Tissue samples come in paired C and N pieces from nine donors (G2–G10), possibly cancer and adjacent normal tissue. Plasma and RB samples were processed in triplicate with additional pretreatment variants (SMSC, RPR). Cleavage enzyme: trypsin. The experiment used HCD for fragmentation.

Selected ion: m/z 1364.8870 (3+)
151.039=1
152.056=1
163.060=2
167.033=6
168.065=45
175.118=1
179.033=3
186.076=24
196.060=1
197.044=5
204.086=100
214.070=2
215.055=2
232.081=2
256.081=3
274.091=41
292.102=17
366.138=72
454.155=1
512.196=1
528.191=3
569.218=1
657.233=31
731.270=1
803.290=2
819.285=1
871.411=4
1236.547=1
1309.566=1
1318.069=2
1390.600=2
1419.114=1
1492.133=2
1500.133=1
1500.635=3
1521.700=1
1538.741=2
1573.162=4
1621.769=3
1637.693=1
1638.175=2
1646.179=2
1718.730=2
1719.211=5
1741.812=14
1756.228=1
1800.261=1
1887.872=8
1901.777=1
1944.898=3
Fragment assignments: no ion series assigned
Sequence: unidentified
Observed mass: 4091.639 Da